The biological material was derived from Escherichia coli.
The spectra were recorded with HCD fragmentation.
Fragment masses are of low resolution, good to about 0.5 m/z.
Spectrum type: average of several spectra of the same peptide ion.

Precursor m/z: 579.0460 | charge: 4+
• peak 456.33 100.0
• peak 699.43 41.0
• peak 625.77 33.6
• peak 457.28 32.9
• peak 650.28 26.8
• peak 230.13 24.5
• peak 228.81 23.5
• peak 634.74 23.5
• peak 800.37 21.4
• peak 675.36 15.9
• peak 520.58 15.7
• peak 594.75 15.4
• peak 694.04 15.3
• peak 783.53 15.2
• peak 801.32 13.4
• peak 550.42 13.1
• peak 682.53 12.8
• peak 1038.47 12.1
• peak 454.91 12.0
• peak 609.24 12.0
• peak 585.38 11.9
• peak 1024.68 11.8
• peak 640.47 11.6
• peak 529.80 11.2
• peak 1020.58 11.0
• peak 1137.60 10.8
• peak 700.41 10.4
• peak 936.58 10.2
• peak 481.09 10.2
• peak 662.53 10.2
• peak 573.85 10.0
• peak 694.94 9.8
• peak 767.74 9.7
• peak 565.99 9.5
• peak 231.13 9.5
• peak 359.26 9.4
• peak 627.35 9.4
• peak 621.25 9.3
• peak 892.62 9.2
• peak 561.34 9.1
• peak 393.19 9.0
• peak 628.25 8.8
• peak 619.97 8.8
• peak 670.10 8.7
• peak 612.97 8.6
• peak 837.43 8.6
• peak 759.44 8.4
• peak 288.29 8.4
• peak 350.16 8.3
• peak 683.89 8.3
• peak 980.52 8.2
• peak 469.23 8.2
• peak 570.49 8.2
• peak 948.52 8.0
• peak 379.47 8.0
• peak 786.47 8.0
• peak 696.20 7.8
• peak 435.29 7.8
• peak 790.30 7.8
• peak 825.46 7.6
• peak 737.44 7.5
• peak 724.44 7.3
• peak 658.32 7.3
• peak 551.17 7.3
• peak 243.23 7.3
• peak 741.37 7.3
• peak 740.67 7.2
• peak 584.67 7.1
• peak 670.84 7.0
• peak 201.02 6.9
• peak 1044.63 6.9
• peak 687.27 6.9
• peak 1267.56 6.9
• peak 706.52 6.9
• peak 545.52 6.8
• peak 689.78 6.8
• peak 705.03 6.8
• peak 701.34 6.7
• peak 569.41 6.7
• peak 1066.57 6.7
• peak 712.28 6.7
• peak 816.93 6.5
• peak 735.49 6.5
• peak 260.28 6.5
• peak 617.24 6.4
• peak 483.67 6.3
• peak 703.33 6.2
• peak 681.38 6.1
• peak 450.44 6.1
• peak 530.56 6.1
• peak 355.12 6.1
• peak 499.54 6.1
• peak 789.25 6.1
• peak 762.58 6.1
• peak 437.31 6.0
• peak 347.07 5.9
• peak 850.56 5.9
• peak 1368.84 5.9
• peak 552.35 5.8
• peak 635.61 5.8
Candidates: {"TQGETLWHISNVFTNEPALR": "confident"}
Mods: none
Formula: C103H157N29O32
Calculated monoisotopic mass: 2312.1549 Da
Matched intensity: 32%
Cleavages seen: 10 of 19
Protein match: Acetylornithine/succinyldiaminopimelate aminotransferase (argD, P18335)
Location: 69-88
Organism: Escherichia coli
Residues the ladder does not order: T1-Q2, G3-I9, S10-N11, L19-R20
Ions assigned:
288.29 y2
359.26 y3
456.33 y4
228.81 y4++
585.38 y5
699.43 y6
800.37 y7
230.13 b2
1066.57 b9
1267.56 b11
683.89 b12++
625.77 b11-H2O++ or b11-NH3++
457.28 y4 M+1
700.41 y6 M+1
801.32 y7 M+1